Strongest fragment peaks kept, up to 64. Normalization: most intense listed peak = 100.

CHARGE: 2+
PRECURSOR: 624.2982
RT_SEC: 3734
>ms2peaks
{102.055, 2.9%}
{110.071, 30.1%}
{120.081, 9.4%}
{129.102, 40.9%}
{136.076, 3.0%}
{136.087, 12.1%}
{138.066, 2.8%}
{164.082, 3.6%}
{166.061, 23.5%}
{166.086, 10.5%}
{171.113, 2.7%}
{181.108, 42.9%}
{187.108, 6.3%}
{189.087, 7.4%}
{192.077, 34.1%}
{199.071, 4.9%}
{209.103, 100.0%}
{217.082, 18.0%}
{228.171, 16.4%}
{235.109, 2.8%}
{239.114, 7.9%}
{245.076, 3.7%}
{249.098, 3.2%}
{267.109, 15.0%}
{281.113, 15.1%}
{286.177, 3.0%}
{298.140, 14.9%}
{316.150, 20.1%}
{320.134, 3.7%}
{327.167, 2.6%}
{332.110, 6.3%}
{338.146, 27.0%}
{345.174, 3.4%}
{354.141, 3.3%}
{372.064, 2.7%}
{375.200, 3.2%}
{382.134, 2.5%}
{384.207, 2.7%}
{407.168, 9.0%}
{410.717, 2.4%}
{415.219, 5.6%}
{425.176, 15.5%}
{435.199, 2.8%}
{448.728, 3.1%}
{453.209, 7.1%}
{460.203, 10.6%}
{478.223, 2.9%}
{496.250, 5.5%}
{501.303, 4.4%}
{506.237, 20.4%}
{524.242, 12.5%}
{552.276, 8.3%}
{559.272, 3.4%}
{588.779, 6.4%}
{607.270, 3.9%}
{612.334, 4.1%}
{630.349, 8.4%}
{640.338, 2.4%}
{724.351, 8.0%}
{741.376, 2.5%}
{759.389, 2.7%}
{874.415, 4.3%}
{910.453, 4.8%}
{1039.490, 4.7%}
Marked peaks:
166.086	y1
281.113	y2
724.351	y6
910.453	y8
1039.490	y9
588.779	y10²⁺
209.103	b2
338.146	b3
425.176	b4
524.242	b5
607.270	y5-H2O
320.134	b3-H2O
407.168	b4-H2O
506.237	b5-H2O
410.717	b8-H2O²⁺
181.108	a2
496.250	a5
187.108	int. SV
189.087	int. ES-CO
199.071	int. ES-H2O
217.082	int. ES
228.171	int. VK
239.114	int. HE-CO
245.076	int. ED
249.098	int. HE-H2O
267.109	int. HE
286.177	int. SVV
298.140	int. ESV-H2O
316.150	int. ESV
327.167	int. KSE-H2O
332.110	int. SED
345.174	int. KSE
354.141	int. HES
415.219	int. ESVV
453.209	int. HESV
460.203	int. KSED
102.055	imm. E
110.071	imm. H
120.081	imm. F
Proposed peptide: AHESVVKSEDF, 0.99
Mods: none; Formula: C54H82N14O20; Calculated mass: 1246.5830 Da; Intensity explained: 73%; Species: Homo sapiens; Precursor neutral mass: 1246.582 Da; Order taken from the database: V6-E9

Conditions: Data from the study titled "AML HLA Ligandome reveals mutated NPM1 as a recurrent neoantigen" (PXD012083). The sample under study is from Homo sapiens. Sample conditions: material: peripheral blood mononuclear cells; clinical group: acute myeloid leukemia; extract: HLA-bound peptides (immunoprecipitation). Enzyme: none (no digestion step). Fragmentation mode: HCD.